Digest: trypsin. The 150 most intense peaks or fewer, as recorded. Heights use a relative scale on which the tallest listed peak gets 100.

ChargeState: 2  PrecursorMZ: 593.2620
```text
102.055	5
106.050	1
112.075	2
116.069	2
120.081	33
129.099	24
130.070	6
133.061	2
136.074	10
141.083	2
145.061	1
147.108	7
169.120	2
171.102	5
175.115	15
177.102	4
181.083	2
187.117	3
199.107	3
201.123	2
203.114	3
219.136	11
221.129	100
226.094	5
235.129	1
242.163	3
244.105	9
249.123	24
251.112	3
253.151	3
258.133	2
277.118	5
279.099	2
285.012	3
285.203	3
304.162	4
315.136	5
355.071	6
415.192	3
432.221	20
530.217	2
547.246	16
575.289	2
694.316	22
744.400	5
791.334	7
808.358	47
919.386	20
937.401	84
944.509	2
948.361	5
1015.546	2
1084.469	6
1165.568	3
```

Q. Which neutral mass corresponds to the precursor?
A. (m/z − 1.00728) × 2 = 1184.509 Da.

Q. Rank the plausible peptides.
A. TFENFDQER, near certain

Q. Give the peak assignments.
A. 102.06 [imm E] | 120.08 [imm F] | 221.13 [a2] | 249.12 [b2] | 277.12 [internal FE] | 304.16 [y2] | 415.19 [y3-NH3] | 432.22 [y3] | 530.22 [y4-NH3] | 547.25 [y4] | 694.32 [y5] | 791.33 [y6-NH3] | 808.36 [y6] | 919.39 [y7-H2O] | 937.40 [y7] | 1084.47 [y8]

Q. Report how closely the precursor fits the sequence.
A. The calculated m/z comes out at 593.2622, for an error of -0.3 ppm.

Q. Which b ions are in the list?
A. b2.

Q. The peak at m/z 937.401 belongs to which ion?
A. Assignment for m/z 937.401: y7, i.e. the last 7 residues (ENFDQER), charge 1+.

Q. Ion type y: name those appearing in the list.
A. y2, y3, y4, y5, y6, y7 and y8.